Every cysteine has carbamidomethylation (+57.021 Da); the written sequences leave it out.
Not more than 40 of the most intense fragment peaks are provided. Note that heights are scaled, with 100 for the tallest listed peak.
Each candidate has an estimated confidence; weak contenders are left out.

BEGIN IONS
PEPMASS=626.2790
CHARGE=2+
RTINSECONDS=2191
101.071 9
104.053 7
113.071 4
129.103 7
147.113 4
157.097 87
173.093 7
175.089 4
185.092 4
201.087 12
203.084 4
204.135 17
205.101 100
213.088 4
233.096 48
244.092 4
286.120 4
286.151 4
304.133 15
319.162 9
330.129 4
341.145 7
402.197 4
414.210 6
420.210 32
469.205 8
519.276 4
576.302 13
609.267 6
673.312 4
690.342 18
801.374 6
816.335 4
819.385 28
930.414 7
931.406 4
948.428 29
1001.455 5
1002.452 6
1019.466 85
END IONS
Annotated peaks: 104.053 -> imm. M, 129.103 -> y1-H2O, 147.113 -> y1, 157.097 -> int(GV), 173.093 -> int(AE-CO), 175.089 -> int(MA-CO), 201.087 -> int(AE), 203.084 -> int(MA), 204.135 -> y2, 205.101 -> a2, 233.096 -> b2, 244.092 -> int(EN), 286.120 -> b3-H2O, 304.133 -> b3, 319.162 -> y3, 330.129 -> int(AEE), 402.197 -> y4-H2O, 420.210 -> y4, 519.276 -> y5, 576.302 -> y6, 673.312 -> y7-NH3, 690.342 -> y7, 801.374 -> y8-H2O, 819.385 -> y8, 930.414 -> y9-H2O, 931.406 -> y9-NH3, 948.428 -> y9, 1001.455 -> y10-H2O, 1002.452 -> y10-H2O 13C, 1019.466 -> y10
Best candidate: TMAEENGVTDGK
Confidence in the match: very strong, 99%
Formula: C49H82N14O22S; Theoretical neutral mass: 1250.5449 Da; Error: -1.1 ppm; Explained intensity: 91%; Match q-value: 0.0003; Residues whose order the peaks leave open: T1-M2

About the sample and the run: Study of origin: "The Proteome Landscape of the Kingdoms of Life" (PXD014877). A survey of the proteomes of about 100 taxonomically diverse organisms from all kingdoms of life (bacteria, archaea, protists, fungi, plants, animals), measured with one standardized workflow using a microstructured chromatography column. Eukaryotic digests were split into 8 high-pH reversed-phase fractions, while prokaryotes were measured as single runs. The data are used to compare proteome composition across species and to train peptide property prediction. Experimental condition: organism: Gallus gallus; fraction: high-pH fraction 7. Proteolytic enzyme: trypsin. Instrument: Q Exactive; fragmentation: HCD.